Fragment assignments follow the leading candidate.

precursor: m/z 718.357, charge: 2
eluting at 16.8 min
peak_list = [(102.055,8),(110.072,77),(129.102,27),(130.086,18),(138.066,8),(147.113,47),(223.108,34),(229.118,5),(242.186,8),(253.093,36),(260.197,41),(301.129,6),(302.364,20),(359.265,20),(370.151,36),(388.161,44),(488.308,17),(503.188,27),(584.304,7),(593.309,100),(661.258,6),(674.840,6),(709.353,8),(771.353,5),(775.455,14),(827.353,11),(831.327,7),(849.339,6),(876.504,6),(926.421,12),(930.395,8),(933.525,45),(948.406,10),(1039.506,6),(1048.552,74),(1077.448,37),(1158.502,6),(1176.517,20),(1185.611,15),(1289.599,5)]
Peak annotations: 147.113 = y1, 260.197 = y2, 359.265 = y3, 488.308 = y4, 775.455 = y7, 876.504 = y8, 933.525 = y9, 1048.552 = y10, 1185.611 = y11, 593.309 = y11²⁺, 674.840 = y12²⁺, 388.161 = b3, 503.188 = b4, 661.258 = b6, 849.339 = b8, 948.406 = b9, 1077.448 = b10, 1176.517 = b11, 1289.599 = b12, 129.102 = y1-H2O, 130.086 = y1-NH3, 242.186 = y2-H2O, 584.304 = y11-H2O²⁺, 370.151 = b3-H2O, 831.327 = b8-H2O, 930.395 = b9-H2O, 1158.502 = b11-H2O, 223.108 = a2, 709.353 = p-H2O²⁺, 229.118 = int(VE), 253.093 = int(HD), 301.129 = int(YH), 102.055 = imm(E), 110.072 = imm(H)
Proposed sequence: SYHDGTSTVEVLK
Confidence: near certain
PTMs: none; Molecular formula: C62H98N16O23; Explained intensity: 93%; Backbone bonds with an ion: 11 of 12; Source protein: Lipoprotein-releasing system ATP-binding protein LolD (lolD, Q5ZT78); Protein positions: 14-26; Taxon: Legionella pneumophila; Neutral mass: 1434.699 Da; Residues the ladder does not order: S7-T8

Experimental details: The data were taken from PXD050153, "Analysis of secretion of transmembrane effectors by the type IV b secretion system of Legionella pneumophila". Source organism: Legionella pneumophila. Protease: trypsin. Precursors were fragmented using HCD; instrument: Q Exactive.